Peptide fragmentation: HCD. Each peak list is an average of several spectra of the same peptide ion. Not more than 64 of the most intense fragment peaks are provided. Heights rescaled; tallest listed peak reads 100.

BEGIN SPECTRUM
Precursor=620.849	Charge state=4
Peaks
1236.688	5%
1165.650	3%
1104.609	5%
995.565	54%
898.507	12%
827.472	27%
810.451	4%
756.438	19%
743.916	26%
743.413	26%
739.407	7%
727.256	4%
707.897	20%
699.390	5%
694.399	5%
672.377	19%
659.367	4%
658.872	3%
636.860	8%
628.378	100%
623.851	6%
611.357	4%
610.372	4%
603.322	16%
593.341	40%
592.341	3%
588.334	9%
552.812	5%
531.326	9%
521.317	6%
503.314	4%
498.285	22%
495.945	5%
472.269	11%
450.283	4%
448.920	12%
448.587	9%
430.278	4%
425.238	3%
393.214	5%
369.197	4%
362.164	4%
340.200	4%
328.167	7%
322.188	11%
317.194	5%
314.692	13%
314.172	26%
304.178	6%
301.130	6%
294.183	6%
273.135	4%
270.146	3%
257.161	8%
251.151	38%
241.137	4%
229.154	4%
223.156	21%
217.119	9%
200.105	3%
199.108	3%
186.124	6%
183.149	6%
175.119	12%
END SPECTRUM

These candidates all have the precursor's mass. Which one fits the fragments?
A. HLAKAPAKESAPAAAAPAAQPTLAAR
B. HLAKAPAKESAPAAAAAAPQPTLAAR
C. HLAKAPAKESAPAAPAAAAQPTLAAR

A, sequence HLAKAPAKESAPAAAAPAAQPTLAAR.

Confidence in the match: 0.99
What each peak is: 175.119 = y1, 199.108 = int PT, 200.105 = int AQ, 223.156 = a2, 251.151 = b2, 257.161 = y5-H2O++, 304.178 = b3-H2O, 314.692 = y6++, 317.194 = y3, 322.188 = b3, 430.278 = y4, 448.587 = b14+++, 448.920 = b14+++ isotope, 450.283 = b4, 472.269 = b15+++, 495.945 = b16+++, 498.285 = y10++, 503.314 = b5-H2O, 521.317 = b5, 531.326 = y5, 552.812 = b11++, 610.372 = y6-H2O, 611.357 = y6-NH3, 628.378 = y6, 636.860 = b13++, 672.377 = b14++, 707.897 = b15++, 739.407 = y7-NH3, 743.413 = b16++, 743.916 = b16++ isotope, 756.438 = y7, 810.451 = y8-NH3, 827.472 = y8, 898.507 = y9, 995.565 = y10, 1104.609 = b11